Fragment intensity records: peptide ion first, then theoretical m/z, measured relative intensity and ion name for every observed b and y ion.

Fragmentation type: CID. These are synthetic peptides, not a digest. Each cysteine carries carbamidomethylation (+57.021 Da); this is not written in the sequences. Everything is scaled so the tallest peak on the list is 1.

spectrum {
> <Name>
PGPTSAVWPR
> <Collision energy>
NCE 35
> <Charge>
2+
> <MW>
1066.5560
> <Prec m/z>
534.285
Mass;intensity;label
155.081;0.02;b(2)+
175.119;0.02;y(1)+
272.172;0.17;y(2)+
353.182;0.05;b(4)+
440.214;0.05;b(5)+
457.248;1.00;y(8)++
458.251;0.33;y(3)+
485.759;0.15;y(9)++
511.251;0.07;b(6)+
557.319;0.21;y(4)+
610.320;0.12;b(7)+
628.357;0.19;y(5)+
715.389;0.33;y(6)+
796.399;0.10;b(8)+
816.436;0.09;y(7)+
893.452;0.01;b(9)+
913.489;0.17;y(8)+
970.510;0.16;y(9)+
}

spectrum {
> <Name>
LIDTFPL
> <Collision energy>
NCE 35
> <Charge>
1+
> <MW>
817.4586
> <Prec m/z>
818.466
Mass;intensity;label
342.202;0.05;b(3)+
376.223;0.03;y(3)+
443.250;0.02;b(4)+
477.271;0.33;y(4)+
590.318;1.00;b(5)+
592.298;0.01;y(5)+
687.371;0.03;b(6)+
}

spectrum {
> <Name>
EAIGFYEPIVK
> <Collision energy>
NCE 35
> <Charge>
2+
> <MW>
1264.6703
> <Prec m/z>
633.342
Mass;intensity;label
201.087;0.08;b(2)+
246.181;0.02;y(2)+
314.171;0.07;b(3)+
371.193;0.04;b(4)+
448.250;0.04;y(7)++
456.318;0.28;y(4)+
476.761;0.03;y(8)++
518.261;0.16;b(5)+
533.303;0.49;y(9)++
568.821;0.02;y(10)++
585.361;0.30;y(5)+
681.324;0.04;b(6)+
748.424;1.00;y(6)+
810.367;0.07;b(7)+
895.492;0.21;y(7)+
952.514;0.54;y(8)+
1065.598;0.05;y(9)+
1119.572;0.07;b(10)+
}